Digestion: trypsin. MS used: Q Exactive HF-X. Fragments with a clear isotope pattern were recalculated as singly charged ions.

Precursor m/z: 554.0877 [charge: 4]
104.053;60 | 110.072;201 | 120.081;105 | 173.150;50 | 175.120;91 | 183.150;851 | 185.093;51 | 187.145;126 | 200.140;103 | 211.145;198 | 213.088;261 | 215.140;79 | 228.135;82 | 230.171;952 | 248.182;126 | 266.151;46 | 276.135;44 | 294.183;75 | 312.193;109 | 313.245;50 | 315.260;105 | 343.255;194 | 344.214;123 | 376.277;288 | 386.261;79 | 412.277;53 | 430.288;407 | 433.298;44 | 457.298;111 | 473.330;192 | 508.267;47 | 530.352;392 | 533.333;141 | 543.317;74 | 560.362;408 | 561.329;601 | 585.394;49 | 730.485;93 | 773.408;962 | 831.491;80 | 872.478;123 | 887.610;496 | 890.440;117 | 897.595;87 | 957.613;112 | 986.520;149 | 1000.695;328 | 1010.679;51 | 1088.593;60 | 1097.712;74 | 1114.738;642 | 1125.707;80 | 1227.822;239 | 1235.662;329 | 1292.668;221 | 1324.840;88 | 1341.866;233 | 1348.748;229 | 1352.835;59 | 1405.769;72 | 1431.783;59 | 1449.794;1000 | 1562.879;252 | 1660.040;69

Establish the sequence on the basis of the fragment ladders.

The neutral mass is 2212.322 Da for the 4+ precursor at m/z 554.0877.

From the C-terminus, the y series, with water plus one proton (19.018) as its origin:
y1 376.277: +357.259 = K(+229.16)
y2 473.330: +97.053 = P
y3 530.352: +57.022 = G
y4 887.610: +357.258 = K(+229.16)
y5 1000.695: +113.085 = L/I
y6 1114.738: +114.043 = N
y7 1227.822: +113.084 = L/I
y8 1341.866: +114.044 = N
Final y -> MH+: 871.46 = a stretch that the mass alone does not identify

b ions: N-terminus first, starting mass one proton (1.007):
b1 343.255: +342.248 = L/I with the terminal +229.16
b2 430.288: +87.033 = S
b3 561.329: +131.041 = M
b5 773.408: +212.079 = possibly D + P
b6 872.478: +99.070 = V
b7 986.520: +114.042 = N

From these steps alone: [TMT6plex]-LSM(212.079 Da)VNLNLK[TMT6plex]GPK[TMT6plex]. Leu and Ile weigh the same, so both are written L.

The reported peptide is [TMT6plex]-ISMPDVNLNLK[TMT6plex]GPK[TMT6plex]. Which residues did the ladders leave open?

PD accounts for the 212.079 gap (calc. 212.080).
Total: 2212.322 Da calculated, 2212.322 Da from the precursor.

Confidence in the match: 99%
Peak labels:
376.28 y1
473.33 y2
530.35 y3
887.61 y4
1000.70 y5
1114.74 y6
1227.82 y7
1341.87 y8
343.26 b1
430.29 b2
561.33 b3
773.41 b5
872.48 b6
986.52 b7
1097.71 y6-NH3
1324.84 y8-NH3
412.28 b2-H2O
543.32 b3-H2O
315.26 a1
533.33 a3
185.09 int PD-CO
200.14 int NL-CO
213.09 int PD
228.14 int NL
585.39 int NLK[TMT6plex]
104.05 immonium M
230.17 tag ion